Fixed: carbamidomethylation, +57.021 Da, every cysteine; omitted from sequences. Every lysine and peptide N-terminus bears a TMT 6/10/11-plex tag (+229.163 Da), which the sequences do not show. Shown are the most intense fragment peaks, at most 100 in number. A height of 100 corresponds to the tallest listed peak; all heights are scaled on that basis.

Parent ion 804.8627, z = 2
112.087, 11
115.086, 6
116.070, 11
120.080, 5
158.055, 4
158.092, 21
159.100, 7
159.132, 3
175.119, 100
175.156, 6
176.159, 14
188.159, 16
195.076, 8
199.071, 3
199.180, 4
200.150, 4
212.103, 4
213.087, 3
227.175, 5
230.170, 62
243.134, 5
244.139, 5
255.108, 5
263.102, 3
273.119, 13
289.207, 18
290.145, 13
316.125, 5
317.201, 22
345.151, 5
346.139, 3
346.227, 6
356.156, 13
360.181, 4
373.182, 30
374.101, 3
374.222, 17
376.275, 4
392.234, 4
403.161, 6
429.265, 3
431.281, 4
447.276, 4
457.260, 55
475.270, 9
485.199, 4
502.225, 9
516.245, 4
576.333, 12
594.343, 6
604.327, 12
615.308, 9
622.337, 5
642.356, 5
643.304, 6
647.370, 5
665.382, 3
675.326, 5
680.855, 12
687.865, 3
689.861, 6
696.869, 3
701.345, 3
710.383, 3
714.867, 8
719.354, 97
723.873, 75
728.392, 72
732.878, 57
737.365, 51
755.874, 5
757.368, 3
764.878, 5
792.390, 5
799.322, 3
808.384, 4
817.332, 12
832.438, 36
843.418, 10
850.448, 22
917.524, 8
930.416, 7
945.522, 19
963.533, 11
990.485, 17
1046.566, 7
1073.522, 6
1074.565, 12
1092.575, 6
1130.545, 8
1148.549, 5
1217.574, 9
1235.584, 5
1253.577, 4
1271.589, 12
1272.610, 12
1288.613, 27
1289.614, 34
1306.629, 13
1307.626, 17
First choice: SGT(+79.97)FDLLEM(+15.99)DR (0.99)
Elemental formula: C62[13C]4H107N15[15N]O26PS; Calculated monoisotopic mass: 1607.7105 Da; Mass error: +0.2 ppm; Explained intensity: 51%; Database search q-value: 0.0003; Protein match: 4'-phosphopantetheine phosphatase (PANK4, Q9NVE7); Location: 404-414; Protein's organism: Homo sapiens; Order taken from the database: T3-D5, L7-M9
Matched peaks:
175.119	y1
290.145	y2
792.390	y6
317.201	b1
374.222	b2
817.332	b5
930.416	b6
158.092	y1-NH3
273.119	y2-NH3
373.182	y3-CH4SO
502.225	y4-CH4SO
615.308	y5-CH4SO
728.392	y6-CH4SO
843.418	y7-CH4SO
990.485	y8-CH4SO
457.260	b3-H3PO4
604.327	b4-H3PO4
719.354	b5-H3PO4
799.322	b5-H2O
832.438	b6-H3PO4
945.522	b7-H3PO4
1074.565	b8-H3PO4
289.207	a1
346.227	a2
755.874	parent-H3PO4++
112.087	imm(R-NH3)
120.080	imm(F)
230.170	intact tag

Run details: Organism: Homo sapiens. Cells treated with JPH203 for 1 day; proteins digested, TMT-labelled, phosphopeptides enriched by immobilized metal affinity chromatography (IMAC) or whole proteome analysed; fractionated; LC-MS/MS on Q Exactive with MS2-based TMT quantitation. The sample: strain: KKU-100; material: biliary tract cancer cells; extract: IMAC phosphopeptide enrichment. The digest was prepared with trypsin. Instrument used: Q Exactive.